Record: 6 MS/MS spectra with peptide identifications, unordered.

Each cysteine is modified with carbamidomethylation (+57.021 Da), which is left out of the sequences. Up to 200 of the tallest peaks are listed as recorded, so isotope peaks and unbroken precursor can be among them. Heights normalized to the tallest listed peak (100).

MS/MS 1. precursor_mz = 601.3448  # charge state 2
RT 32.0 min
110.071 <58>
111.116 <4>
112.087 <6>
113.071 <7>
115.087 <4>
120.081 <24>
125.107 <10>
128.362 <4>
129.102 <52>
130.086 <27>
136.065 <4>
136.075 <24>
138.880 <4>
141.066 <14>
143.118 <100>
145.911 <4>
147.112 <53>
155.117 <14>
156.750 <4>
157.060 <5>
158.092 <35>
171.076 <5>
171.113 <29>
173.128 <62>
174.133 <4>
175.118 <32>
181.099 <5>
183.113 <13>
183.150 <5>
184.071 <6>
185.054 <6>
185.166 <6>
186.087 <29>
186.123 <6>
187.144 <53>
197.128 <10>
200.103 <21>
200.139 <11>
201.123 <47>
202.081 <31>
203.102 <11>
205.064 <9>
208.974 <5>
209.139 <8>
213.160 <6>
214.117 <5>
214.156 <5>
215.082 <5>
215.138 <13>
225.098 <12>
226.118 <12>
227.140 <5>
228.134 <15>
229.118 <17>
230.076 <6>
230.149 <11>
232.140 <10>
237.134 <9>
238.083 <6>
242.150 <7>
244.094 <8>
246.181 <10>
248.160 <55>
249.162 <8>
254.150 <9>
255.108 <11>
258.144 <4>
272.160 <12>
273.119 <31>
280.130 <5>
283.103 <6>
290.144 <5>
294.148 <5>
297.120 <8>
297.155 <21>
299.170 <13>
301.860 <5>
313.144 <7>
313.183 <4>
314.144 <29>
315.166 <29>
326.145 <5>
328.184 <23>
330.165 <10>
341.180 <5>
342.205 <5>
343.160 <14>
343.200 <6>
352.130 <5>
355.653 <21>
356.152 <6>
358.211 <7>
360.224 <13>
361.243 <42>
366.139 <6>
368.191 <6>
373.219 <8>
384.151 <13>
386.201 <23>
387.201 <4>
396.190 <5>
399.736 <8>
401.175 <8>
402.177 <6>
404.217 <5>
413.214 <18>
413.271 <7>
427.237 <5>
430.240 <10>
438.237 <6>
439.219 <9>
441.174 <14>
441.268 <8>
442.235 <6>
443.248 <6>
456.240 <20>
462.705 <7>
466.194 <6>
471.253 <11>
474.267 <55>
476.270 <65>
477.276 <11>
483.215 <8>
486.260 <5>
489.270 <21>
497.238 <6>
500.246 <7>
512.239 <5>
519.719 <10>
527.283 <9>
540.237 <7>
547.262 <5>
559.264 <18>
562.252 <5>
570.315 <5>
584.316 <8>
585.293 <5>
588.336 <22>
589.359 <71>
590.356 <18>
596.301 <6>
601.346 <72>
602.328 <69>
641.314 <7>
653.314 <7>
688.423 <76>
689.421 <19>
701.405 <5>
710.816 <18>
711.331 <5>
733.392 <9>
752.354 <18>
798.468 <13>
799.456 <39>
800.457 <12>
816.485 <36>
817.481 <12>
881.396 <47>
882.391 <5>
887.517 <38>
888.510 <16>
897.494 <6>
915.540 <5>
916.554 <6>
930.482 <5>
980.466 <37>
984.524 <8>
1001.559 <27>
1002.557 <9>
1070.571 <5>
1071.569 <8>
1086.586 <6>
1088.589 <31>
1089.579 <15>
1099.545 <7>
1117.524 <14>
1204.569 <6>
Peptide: LSNAQVIDITK
Conf.: 99%
PTMs: none | Chemical formula: C52H92N14O18 | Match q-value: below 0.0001 | Observed mass: 1200.675 Da | Order not shown by the fragments: none
Fragment matches:
y1-H2O	129.102
y1-NH3	130.086
y1	147.112
a2	173.128
a2 isotope	174.133
b2-H2O	183.113
b2	201.123
y2-H2O	230.149
y2	248.160
y2 isotope	249.162
int. SNA-H2O	255.108
int. SNA	273.119
b3-H2O	297.155
int. AQV	299.170
int. NAQ	314.144
b3	315.166
int. VID	328.184
int. DIT	330.165
y3	361.243
b4-H2O	368.191
b4	386.201
b4 isotope	387.201
y7-H2O++	399.736
int. SNAQ	401.175
int. NAQV	413.214
int. VIDI	441.268
int. IDIT	443.248
y4	476.270
y4 isotope	477.276
b5-NH3	497.238
y5	589.359
b6-NH3	596.301
parent++	601.346
y6	688.423
y6 isotope	689.421
y7-H2O	798.468
y7-NH3	799.456
y7-NH3 isotope	800.457
y7	816.485
y8	887.517
y9-NH3	984.524
y9	1001.559
y9 isotope	1002.557
y10-NH3	1071.569
y10	1088.589

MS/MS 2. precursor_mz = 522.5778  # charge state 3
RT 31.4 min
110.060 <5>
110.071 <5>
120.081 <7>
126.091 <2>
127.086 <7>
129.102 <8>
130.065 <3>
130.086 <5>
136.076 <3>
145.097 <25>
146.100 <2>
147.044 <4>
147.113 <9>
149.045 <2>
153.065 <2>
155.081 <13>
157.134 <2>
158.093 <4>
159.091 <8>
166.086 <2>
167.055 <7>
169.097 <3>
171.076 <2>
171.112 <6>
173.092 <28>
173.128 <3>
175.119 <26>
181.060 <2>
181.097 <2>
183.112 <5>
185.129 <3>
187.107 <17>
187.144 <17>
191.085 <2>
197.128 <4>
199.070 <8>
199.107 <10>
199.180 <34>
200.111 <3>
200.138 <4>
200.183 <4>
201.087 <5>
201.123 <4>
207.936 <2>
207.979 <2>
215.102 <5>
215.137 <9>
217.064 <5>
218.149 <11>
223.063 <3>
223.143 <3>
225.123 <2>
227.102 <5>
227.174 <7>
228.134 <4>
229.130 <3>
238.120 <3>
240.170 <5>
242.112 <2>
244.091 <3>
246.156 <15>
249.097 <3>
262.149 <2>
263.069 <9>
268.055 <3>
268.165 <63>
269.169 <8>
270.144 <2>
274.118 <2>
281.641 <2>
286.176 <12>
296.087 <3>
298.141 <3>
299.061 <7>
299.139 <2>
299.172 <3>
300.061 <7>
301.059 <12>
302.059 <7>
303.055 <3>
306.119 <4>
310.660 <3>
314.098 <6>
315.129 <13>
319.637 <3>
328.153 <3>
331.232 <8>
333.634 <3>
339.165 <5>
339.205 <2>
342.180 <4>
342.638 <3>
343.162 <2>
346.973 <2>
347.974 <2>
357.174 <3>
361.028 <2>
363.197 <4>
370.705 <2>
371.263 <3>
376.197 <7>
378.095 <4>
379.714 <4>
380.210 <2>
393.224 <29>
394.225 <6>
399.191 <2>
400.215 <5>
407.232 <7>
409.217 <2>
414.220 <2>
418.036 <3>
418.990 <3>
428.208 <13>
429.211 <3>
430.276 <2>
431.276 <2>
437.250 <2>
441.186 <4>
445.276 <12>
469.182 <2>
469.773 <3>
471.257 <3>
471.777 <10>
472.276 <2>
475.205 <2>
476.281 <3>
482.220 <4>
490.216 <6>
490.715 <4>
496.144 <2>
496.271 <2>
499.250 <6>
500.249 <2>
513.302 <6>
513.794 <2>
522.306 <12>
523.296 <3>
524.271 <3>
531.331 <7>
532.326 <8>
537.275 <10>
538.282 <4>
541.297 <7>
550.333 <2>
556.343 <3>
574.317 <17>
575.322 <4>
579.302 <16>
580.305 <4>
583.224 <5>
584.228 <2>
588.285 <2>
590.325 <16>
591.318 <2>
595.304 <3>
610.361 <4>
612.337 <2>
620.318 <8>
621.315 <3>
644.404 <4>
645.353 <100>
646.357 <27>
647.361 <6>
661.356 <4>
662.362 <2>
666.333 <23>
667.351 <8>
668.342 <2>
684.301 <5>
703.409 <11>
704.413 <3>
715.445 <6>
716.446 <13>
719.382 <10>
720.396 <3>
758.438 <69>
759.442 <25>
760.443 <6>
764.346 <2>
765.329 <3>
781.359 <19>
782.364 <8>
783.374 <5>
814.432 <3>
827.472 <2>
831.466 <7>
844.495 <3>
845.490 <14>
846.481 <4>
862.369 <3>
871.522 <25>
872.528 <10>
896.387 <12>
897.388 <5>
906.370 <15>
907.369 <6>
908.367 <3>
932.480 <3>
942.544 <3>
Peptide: [Gln->pyro-Glu]-QHGYNTVVM[Oxidation]GASFR
Conf.: 85%
Lower-ranked matches: something unlisted (confidence 15%)
PTMs: cyclisation to pyroglutamate on the N-terminus and oxidation on M9 | Chemical formula: C68H100N20O21S | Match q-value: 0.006 | Observed mass: 1564.712 Da | Order not shown by the fragments: Q1-H2, V7-M9, G10-A11, S12-F13
Fragment matches:
immonium H	110.071
immonium F	120.081
immonium Y	136.076
y1-NH3	158.093
y1	175.119
b2	249.097
b3	306.119
b6-H2O++	333.634
b6++	342.638
y3	409.217
a4	441.186
b4	469.182
y5	537.275
y5 isotope	538.282
b5	583.224
b5 isotope	584.228
y7-CH4SO	719.382
b7-H2O	765.329

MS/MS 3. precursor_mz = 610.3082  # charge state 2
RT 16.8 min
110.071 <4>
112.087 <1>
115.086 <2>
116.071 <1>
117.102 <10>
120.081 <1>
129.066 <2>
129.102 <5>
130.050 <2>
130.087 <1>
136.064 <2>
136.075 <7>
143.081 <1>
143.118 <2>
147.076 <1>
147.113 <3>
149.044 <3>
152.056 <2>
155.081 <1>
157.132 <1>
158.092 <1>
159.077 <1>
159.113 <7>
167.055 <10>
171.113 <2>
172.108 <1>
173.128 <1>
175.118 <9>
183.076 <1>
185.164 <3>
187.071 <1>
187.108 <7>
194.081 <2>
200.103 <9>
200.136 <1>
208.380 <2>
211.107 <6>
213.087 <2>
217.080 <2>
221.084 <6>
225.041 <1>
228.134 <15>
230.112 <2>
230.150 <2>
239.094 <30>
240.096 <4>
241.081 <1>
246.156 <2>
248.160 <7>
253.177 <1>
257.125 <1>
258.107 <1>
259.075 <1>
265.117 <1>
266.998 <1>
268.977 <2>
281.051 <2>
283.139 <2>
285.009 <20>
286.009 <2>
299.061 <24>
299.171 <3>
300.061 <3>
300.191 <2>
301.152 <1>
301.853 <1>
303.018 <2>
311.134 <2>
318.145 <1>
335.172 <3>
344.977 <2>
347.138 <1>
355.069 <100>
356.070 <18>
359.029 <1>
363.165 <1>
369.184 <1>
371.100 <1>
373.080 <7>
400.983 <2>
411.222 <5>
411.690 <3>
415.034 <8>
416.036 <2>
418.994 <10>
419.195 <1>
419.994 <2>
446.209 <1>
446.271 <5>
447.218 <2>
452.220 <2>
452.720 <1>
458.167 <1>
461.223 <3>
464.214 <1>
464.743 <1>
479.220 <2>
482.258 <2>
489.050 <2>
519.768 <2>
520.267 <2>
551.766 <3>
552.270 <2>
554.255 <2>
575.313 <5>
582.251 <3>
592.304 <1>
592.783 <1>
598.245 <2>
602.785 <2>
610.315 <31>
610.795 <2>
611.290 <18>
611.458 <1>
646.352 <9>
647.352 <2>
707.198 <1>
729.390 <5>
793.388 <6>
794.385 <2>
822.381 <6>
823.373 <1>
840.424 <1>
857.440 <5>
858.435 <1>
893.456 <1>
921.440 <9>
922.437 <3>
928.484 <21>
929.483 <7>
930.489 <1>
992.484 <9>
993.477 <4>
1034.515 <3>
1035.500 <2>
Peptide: VQAQM[Oxidation]AESLAR
Conf.: 99%
PTMs: oxidation on M5 | Chemical formula: C49H86N16O18S | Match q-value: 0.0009 | Observed mass: 1218.602 Da | Order not shown by the fragments: V1-Q2, S8-L9
Fragment matches:
immonium R-NH3	112.087
y1-NH3	158.092
y1	175.118
a2	200.136
b2-NH3	211.107
b2	228.134
y2	246.156
b3	299.171
y4	446.271
y8-H2O++	452.220
y8-H2O++ isotope	452.720
y8++	461.223
y10-H2O++	551.766
y10-H2O++ isotope	552.270
y5	575.313
y6	646.352
y6 isotope	647.352
y7-CH4SO	729.390
y7	793.388
y7 isotope	794.385
y8-CH4SO	857.440
y8	921.440
y8 isotope	922.437
y9-CH4SO	928.484
y9-CH4SO isotope	929.483
y9-CH4SO 2nd isotope	930.489
y9	992.484

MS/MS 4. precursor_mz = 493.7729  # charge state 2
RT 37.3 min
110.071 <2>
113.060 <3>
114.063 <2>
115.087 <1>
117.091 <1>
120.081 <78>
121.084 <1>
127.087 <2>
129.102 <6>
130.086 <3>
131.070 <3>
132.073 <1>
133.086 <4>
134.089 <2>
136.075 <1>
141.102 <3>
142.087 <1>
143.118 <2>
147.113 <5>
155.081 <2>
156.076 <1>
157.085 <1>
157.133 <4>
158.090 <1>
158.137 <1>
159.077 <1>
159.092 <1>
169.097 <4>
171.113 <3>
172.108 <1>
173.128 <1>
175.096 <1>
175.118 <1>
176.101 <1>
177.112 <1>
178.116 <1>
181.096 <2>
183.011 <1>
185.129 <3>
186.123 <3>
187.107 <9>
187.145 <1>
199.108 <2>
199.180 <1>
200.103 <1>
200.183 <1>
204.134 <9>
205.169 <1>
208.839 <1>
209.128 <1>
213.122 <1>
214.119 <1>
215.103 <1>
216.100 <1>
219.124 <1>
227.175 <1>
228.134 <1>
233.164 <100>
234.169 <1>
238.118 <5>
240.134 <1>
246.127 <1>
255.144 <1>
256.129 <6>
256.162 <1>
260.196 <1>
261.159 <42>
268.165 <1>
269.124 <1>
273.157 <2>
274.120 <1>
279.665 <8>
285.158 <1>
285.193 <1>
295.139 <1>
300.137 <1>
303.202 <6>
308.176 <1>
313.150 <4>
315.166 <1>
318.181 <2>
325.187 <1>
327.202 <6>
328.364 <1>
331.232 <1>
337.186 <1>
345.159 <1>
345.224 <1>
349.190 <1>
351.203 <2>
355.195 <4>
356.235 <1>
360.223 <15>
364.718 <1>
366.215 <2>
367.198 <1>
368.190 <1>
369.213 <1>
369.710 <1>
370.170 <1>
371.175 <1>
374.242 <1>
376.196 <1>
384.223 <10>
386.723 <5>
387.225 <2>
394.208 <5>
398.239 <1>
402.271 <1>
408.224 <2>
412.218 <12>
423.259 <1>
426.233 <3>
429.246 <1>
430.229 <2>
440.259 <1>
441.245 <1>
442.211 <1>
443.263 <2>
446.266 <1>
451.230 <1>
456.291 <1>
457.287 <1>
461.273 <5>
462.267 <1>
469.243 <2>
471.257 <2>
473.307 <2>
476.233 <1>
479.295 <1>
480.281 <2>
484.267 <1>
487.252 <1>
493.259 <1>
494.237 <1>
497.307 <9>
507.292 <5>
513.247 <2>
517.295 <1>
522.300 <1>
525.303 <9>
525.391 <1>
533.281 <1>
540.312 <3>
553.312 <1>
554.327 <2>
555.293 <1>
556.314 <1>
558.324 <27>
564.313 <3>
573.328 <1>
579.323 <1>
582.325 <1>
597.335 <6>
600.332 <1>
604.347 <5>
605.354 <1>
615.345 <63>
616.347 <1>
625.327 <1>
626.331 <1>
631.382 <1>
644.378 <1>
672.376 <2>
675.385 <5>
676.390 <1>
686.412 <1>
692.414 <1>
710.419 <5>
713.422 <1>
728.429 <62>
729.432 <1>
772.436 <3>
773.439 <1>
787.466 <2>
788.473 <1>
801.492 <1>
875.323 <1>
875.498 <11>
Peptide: DVPAMAAALK
Conf.: 90%
PTMs: none | Chemical formula: C43H75N11O13S | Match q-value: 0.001 | Observed mass: 985.531 Da | Order not shown by the fragments: D1-V2
Fragment matches:
y1-H2O	129.102
y1-NH3	130.086
y1	147.113
a2	187.107
b2	215.103
y2	260.196
y3	331.232
y8++	386.723
y8++ isotope	387.225
y4	402.271
y5	473.307
y6	604.347
y6 isotope	605.354
y7	675.385
y7 isotope	676.390
y8	772.436
y8 isotope	773.439

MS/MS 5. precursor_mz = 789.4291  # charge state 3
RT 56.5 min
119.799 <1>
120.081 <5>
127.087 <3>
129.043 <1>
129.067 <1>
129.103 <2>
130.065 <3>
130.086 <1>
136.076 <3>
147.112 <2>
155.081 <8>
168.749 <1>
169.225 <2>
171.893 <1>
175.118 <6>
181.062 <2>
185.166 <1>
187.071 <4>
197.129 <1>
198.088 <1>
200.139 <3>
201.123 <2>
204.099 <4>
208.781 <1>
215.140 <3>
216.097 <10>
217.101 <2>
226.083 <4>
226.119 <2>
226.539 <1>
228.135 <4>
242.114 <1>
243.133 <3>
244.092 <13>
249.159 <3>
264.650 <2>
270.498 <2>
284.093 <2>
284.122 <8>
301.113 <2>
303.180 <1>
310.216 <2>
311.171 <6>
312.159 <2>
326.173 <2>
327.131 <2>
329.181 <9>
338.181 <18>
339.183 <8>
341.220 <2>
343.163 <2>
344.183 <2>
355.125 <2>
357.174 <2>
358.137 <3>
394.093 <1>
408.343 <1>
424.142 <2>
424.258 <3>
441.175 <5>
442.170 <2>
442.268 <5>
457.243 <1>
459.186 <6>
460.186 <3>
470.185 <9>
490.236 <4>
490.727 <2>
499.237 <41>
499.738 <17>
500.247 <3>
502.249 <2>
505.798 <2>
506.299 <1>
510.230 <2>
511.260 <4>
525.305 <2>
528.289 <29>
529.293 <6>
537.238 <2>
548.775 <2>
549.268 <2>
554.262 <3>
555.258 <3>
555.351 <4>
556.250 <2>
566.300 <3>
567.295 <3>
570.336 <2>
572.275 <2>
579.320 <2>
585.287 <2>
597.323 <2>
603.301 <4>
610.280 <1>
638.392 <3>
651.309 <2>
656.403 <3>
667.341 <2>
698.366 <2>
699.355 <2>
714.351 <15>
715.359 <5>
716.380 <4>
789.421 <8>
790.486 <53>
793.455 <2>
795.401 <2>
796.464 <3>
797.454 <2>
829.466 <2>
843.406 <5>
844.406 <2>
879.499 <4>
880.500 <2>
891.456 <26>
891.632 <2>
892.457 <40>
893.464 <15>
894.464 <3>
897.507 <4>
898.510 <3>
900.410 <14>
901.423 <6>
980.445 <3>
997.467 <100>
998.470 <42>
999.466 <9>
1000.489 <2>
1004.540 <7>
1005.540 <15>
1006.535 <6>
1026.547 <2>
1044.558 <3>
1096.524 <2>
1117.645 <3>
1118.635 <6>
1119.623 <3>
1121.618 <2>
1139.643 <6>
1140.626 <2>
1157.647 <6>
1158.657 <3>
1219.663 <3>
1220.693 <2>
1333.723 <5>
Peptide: LSQLLTGTTLELVPGEGEPQQR
Conf.: 90%
PTMs: none | Chemical formula: C102H172N28O36 | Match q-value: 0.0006 | Observed mass: 2365.265 Da | Order not shown by the fragments: L1-S2, G7-E11, G17-E18, P19-Q20
Fragment matches:
int. PG-CO	127.087
int. PG	155.081
y1	175.118
int. GE	187.071
int. VP	197.129
int. SQ-H2O	198.088
b2	201.123
int. LT	215.140
int. SQ	216.097
int. SQ isotope	217.101
int. GEG-H2O	226.083
int. PQ	226.119
int. LE	243.133
int. GEG	244.092
y4++	264.650
int. PGE	284.122
y2	303.180
b3-H2O	311.171
b3-NH3	312.159
int. TLE-H2O	326.173
b3	329.181
int. TLE	344.183
b4-H2O	424.258
b4	442.268
int. PGEGE	470.185
y9-H2O++	490.236
y9-NH3++	490.727
y9++	499.237
y9++ isotope	499.738
y4-NH3	511.260
y4	528.289
y4 isotope	529.293
y10++	548.775
b5	555.351
b6-H2O	638.392
b6	656.403
y6	714.351
y6 isotope	715.359
parent+++	789.421
b8-H2O	796.464
b8-NH3	797.454
y7	843.406
y7 isotope	844.406
b9-H2O	897.507
b9-H2O isotope	898.510
y8	900.410
y9-NH3	980.445
y9	997.467
y9 isotope	998.470
y9 2nd isotope	999.466
y10	1096.524
b11-H2O	1139.643
b11-NH3	1140.626
b11	1157.647
b11 isotope	1158.657

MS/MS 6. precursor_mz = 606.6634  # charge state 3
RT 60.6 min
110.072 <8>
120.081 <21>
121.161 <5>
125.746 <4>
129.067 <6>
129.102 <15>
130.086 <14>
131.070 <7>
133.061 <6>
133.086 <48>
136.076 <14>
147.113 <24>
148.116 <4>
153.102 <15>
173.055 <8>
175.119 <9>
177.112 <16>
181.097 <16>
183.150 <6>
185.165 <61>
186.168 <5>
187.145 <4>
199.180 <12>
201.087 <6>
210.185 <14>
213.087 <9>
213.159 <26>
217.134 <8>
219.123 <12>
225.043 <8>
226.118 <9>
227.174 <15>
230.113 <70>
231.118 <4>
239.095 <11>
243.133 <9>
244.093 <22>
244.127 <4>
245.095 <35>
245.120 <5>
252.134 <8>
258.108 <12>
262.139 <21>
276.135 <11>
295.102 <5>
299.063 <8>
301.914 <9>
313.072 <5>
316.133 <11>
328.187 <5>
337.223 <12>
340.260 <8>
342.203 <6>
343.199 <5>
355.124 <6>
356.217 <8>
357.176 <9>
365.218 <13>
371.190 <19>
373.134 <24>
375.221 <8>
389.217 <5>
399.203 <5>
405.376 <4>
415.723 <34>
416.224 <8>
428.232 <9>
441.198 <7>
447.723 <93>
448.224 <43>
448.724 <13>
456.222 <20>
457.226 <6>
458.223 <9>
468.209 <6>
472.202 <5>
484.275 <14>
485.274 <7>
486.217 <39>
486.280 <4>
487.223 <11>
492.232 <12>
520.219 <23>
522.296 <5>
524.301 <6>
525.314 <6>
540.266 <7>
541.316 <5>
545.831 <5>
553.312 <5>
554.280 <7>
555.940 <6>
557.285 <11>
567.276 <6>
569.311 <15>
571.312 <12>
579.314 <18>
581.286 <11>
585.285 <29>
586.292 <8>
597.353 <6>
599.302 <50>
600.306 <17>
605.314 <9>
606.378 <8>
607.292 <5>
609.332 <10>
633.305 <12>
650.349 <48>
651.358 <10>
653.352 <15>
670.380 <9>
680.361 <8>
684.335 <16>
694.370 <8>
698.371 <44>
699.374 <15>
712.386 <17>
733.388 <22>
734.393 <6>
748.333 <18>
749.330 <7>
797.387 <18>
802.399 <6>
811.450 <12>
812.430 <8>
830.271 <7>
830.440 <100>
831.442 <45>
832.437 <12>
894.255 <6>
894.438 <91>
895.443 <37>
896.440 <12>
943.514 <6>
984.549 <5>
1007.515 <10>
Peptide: LVDGAELLIPM[Oxidation]AGFIDK
Conf.: 99%
PTMs: oxidation on M11 | Chemical formula: C83H136N18O25S | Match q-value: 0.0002 | Observed mass: 1816.968 Da | Order not shown by the fragments: L1-V2, G4-E6
Fragment matches:
immonium F	120.081
y1-H2O	129.102
y1-NH3	130.086
y1	147.113
y1 isotope	148.116
a2	185.165
a2 isotope	186.168
b2	213.159
int. DGA	244.093
y2-H2O	244.127
int. GAE	258.108
y2	262.139
int. AGF	276.135
int. PM[Oxidation]A	316.133
b3	328.187
int. LLI	340.260
int. ELL	356.217
int. GAEL	371.190
int. DGAE	373.134
y3	375.221
int. AGFI	389.217
y8-CH4SO++	415.723
y8-CH4SO++ isotope	416.224
y8++	447.723
y8++ isotope	448.224
y8++ 2nd isotope	448.724
int. PM[Oxidation]AGF	520.219
y4	522.296
b6-H2O	567.276
y5	579.314
b6	585.285
b6 isotope	586.292
int. PM[Oxidation]AGFI	633.305
y6	650.349
y6 isotope	651.358
a7	670.380
b7-H2O	680.361
b7	698.371
b7 isotope	699.374
y7-CH4SO	733.388
y7-CH4SO isotope	734.393
y7	797.387
b8	811.450
y8-CH4SO	830.440
y8-CH4SO isotope	831.442
y8	894.438
y8 isotope	895.443
y8 2nd isotope	896.440
y9	1007.515

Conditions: Cleavage enzyme: trypsin. Instrument used: Q Exactive. Fragmentation used: HCD.